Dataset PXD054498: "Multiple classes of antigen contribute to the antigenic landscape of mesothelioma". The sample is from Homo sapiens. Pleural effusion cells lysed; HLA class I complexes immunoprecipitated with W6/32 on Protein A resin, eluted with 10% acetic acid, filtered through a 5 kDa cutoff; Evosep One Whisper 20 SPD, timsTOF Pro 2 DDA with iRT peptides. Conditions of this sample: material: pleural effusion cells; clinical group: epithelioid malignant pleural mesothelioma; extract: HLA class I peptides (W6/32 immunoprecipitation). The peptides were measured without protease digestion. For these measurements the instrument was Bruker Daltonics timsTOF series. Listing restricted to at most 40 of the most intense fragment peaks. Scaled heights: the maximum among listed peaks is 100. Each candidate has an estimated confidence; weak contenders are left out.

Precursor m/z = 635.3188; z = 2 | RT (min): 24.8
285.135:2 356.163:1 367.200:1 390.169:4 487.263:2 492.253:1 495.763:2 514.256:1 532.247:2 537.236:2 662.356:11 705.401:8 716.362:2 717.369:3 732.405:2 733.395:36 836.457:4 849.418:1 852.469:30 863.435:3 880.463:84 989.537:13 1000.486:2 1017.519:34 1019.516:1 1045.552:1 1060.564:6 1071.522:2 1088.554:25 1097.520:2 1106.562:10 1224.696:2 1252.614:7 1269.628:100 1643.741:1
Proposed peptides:
#1 RTYAGLAFHAY (0.99)
Formula: C60H84N16O15
Theoretical neutral mass: 1268.6302 Da
Error: -5.6 ppm
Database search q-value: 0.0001
Protein match: Solute carrier family 38 member 10 (SLC38A10, Q9HBR0)
Position in protein: 67-77
Organism: Homo sapiens
Measured neutral mass: 1268.623 Da
Stretches of unproven order: R1-Y3, G5-L6
Peak identities: 390.169 (y3); 537.236 (y4); 849.418 (y8); 492.253 (b4); 662.356 (b6); 733.395 (b7); 367.200 (b7++); 880.463 (b8); 1017.519 (b9); 1088.554 (b10); 532.247 (b5-NH3); 716.362 (b7-NH3); 863.435 (b8-NH3); 1000.486 (b9-NH3); 1071.522 (b10-NH3); 705.401 (a7); 852.469 (a8); 1060.564 (a10); 1269.628 (precursor); 285.135 (int FH); 356.163 (int AFH)